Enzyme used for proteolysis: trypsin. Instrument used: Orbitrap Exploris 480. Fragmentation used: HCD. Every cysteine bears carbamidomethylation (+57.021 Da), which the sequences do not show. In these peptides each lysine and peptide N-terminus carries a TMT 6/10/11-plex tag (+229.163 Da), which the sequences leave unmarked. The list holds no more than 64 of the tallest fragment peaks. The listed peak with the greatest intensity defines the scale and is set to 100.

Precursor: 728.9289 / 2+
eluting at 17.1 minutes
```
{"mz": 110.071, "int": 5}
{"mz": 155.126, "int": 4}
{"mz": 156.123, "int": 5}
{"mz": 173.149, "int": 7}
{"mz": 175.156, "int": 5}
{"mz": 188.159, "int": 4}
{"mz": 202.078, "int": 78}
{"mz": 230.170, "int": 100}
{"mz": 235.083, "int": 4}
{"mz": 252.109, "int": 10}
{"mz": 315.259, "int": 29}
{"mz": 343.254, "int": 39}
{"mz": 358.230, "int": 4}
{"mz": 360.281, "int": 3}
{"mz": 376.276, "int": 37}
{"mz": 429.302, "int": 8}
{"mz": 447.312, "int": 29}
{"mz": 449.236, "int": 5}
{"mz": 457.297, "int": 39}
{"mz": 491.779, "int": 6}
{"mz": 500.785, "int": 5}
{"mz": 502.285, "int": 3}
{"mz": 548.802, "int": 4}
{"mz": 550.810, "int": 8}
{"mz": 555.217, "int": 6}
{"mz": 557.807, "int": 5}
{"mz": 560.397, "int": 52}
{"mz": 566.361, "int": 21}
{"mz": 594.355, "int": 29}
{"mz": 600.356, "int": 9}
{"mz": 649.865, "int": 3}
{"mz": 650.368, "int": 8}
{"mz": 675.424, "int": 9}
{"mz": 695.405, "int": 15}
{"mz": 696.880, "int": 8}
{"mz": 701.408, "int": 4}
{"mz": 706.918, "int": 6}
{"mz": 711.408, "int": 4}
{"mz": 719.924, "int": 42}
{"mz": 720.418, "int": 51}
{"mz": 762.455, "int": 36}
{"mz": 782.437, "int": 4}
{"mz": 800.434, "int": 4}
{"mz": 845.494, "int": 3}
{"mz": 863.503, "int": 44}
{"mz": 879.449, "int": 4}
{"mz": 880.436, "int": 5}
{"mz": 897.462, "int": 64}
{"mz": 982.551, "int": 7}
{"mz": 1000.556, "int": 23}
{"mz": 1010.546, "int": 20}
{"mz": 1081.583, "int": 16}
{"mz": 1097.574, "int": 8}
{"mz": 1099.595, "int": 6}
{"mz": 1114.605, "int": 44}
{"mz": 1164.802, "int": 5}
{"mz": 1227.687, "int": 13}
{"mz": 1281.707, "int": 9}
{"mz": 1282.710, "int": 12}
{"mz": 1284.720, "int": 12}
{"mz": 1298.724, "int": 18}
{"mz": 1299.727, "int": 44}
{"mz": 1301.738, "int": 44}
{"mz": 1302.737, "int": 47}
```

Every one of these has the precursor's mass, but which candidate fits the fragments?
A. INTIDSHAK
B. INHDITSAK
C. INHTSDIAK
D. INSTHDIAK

Option C. Ion types: b and y; matched: 10 for A, 12 for B, 19 for C and 15 for D.

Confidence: almost certain
Peak assignments: {"H immonium": 110.071, "whole tag": 230.170, "int NH": 252.109, "a1+": 315.259, "b1+": 343.254, "y1+": 376.276, "a2+": 429.302, "y2+": 447.312, "b6++": 449.236, "b2+": 457.297, "y7-H2O++": 491.779, "y7++": 500.785, "y8-H2O++": 548.802, "y8++": 557.807, "y3+": 560.397, "a3+": 566.361, "b3+": 594.355, "y4+": 675.424, "b4+": 695.405, "parent-H2O++": 719.924, "parent-NH3++": 720.418, "y5+": 762.455, "b5+": 782.437, "y6-H2O+": 845.494, "y6+": 863.503, "b6-H2O+": 879.449, "b6-NH3+": 880.436, "b6+": 897.462, "y7-H2O+": 982.551, "y7+": 1000.556, "b7+": 1010.546, "b8+": 1081.583, "y8-NH3+": 1097.574, "y8+": 1114.605}